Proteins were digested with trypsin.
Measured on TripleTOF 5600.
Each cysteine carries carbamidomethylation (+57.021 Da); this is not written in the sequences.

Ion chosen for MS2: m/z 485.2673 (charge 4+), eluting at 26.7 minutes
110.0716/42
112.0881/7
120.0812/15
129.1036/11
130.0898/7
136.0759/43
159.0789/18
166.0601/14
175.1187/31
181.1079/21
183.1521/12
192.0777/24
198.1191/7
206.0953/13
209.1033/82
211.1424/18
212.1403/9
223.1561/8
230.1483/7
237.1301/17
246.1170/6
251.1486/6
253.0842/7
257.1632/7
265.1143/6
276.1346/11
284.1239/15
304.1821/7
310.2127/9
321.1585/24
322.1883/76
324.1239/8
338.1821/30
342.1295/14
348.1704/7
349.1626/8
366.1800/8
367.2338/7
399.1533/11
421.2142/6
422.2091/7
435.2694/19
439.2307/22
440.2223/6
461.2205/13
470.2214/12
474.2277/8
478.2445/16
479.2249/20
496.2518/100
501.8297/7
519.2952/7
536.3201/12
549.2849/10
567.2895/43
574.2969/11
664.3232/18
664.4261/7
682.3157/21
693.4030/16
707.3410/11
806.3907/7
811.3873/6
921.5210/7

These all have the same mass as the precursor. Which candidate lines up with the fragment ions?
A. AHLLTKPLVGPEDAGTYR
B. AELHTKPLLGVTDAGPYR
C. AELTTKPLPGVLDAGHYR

Chosen: A (AHLLTKPLVGPEDAGTYR).

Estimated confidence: 0.99
Ion assignments: y1 at 175.1187; y2 at 338.1821; y3 at 439.2307; y4 at 496.2518; y5 at 567.2895; y6 at 682.3157; b2 at 209.1033; b3 at 322.1883; b4 at 435.2694; b5 at 536.3201; y2-NH3 at 321.1585; y4-H2O at 478.2445; y4-NH3 at 479.2249; a2 at 181.1079; internal PL at 211.1424; internal TK-H2O at 212.1403; internal HL-CO at 223.1561; internal TK at 230.1483; internal HL at 251.1486; internal GPE at 284.1239; internal PLV at 310.2127; internal PED at 342.1295; internal PLVG at 367.2338; internal GPED at 399.1533; imm(H) at 110.0716; imm(R-NH3) at 112.0881; imm(Y) at 136.0759